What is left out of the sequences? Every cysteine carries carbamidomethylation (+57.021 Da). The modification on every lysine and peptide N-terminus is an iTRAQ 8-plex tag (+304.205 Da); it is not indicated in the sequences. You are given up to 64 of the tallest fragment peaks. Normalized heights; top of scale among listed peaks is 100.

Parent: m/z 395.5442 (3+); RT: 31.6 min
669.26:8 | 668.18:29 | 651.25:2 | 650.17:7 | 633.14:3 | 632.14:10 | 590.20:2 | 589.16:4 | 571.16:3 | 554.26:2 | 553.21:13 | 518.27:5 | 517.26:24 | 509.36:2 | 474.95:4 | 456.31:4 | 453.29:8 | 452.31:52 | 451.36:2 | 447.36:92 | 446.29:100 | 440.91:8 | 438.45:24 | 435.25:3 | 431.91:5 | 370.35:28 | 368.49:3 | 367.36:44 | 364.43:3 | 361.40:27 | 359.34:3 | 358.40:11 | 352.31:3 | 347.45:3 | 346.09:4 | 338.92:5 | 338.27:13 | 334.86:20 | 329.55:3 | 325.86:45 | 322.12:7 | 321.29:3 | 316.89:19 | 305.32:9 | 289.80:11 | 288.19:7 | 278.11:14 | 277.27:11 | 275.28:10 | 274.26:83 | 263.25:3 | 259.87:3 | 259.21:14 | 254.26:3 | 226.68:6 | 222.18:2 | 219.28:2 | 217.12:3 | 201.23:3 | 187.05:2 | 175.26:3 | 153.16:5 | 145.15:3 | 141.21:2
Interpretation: FTDAGDVR [0.99]
Elemental formula: C44[13C]7H81N14[15N]O17 | Theoretical neutral mass: 1183.6140 Da | Mass error: -2.7 ppm | Share of listed intensity explained: 58% | Bond coverage: 5 of 7 | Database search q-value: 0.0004 | From protein: Sortilin-related VPS10 domain containing receptor 2 (Sorcs2, D3ZW09) | Order not fixed by the main ion series: G5-D6, V7-R8
What each peak is: 259.21: y5^2+; 274.26: y2; 316.89: y6^2+; 334.86: b3^2+; 358.40: y7-H2O^2+; 361.40: b4-H2O^2+; 367.36: y7^2+; 370.35: b4^2+; 446.29: y4; 452.31: b1; 453.29: b1 M+1; 517.26: y5; 518.27: y5 M+1; 553.21: b2; 554.26: b2 M+1; 632.14: y6; 633.14: y6 M+1; 668.18: b3; 669.26: b3 M+1

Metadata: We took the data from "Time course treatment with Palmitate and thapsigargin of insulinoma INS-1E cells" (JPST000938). The sample analysed here came from Rattus rattus. Conditions of this sample: material: INS-1E insulinoma cells; strain: INS-1E. The protease used was trypsin. Fragmentation: CID; instrument: LTQ Orbitrap Velos. The fragment scans are low resolution (about ±0.5 m/z).